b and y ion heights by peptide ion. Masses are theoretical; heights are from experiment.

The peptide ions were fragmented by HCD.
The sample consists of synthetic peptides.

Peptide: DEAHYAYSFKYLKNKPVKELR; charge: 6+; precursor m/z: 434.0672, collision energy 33
175.119 999 y1+
245.077 122 b2+
247.825 87 y6+++
273.174 69 y4++
288.203 810 y2+
322.708 44 y5++
371.235 656 y6++
371.236 656 y9+++
417.246 645 y3+
435.282 137 y7++
453.173 61 b4+
463.286 144 y11+++
492.303 191 y8++
505.984 203 y12+++
545.341 535 y4+
555.007 114 y13+++
556.351 307 y9++
584.017 366 y14+++
612.893 187 y10++
638.372 112 y15+++
644.409 238 y5+
694.425 304 y11++
741.462 671 y6+
758.472 139 y12++
983.600 81 y8+

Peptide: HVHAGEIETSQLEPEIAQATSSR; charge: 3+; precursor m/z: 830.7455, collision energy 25
175.119 10 y1+
237.135 19 b2+
262.151 10 y2+
316.151 8 b6++
349.183 46 y3+
372.693 11 b7++
437.214 36 b8++
445.231 13 b4+
450.231 49 y4+
487.738 71 b9++
521.268 104 y5+
530.275 613 y10++
594.796 30 y11++
595.283 408 b11++
631.295 39 b6+
649.326 111 y6+
651.338 10 y12++
651.826 435 b12++
716.347 871 b13++
720.363 187 y7+
744.379 49 b7+
764.873 32 b14++
809.408 15 y15++
829.394 60 b15++
833.448 87 y8+
873.421 88 b8+
885.936 47 b16++
921.455 43 b17++
930.471 12 y17++
962.490 40 y9+
974.469 41 b9+
985.484 18 b18++
1021.003 20 b19++
1059.543 999 y10+
1188.585 205 y11+
1189.560 195 b11+
1301.670 81 y12+
1302.644 98 b12+
1431.686 181 b13+

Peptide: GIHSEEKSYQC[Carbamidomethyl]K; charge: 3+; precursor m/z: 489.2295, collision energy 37
147.113 346 y1+
171.113 78 b2+
307.143 999 y2+
308.172 382 b3+
395.204 117 b4+
435.202 316 y3+
524.246 116 b5+
579.758 243 y9++
580.273 174 b10++
598.265 419 y4+
648.288 201 y10++
653.289 189 b6+
685.297 797 y5+
813.392 126 y6+
942.435 80 y7+
1158.510 151 y9+
1159.538 87 b10+

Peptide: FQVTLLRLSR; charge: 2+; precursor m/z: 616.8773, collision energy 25
175.119 642 y1+
262.151 71 y2+
276.134 999 b2+
375.203 251 b3+
375.235 138 y3+
479.314 177 y8++
543.343 265 y9++
589.334 147 b5+
858.552 270 y7+
957.620 160 y8+
1058.636 633 b9+

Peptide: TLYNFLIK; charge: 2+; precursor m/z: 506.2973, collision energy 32
147.113 119 y1+
215.139 339 b2+
260.197 129 y2+
373.281 71 y3+
399.231 28 y6++
455.773 26 y7++
520.349 74 y4+
634.392 167 y5+
752.398 20 b6+
797.456 999 y6+
910.540 63 y7+

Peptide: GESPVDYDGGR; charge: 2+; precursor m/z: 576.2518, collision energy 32
175.119 112 y1+
187.071 390 b2+
274.103 108 b3+
289.162 290 y3+
391.177 50 y7++
404.189 169 y4+
439.704 999 y8++
483.220 340 y9++
567.252 413 y5+
682.279 952 y6+
781.348 449 y7+
878.400 609 y8+
965.432 275 y9+

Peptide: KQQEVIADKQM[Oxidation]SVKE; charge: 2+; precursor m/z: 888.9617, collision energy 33
257.161 360 b2+
276.155 999 y2+
375.224 168 y3+
385.219 320 b3+
462.256 202 y4+
514.262 248 b4+
584.820 39 b10++
609.291 247 y5+
613.330 659 b5+
658.337 70 b11++
701.853 115 b12++
726.414 516 b6+
751.388 250 b13++
760.885 178 y13++
797.452 312 b7+
815.435 478 b14++
824.914 233 y14++
865.445 458 y7+
912.479 554 b8+
980.472 262 y8+
1040.573 131 b9+
1051.509 581 y9+
1164.593 539 y10+
1168.632 139 b10+
1263.661 228 y11+
1315.667 41 b11+
1392.704 164 y12+
1501.768 64 b13+
1520.762 154 y13+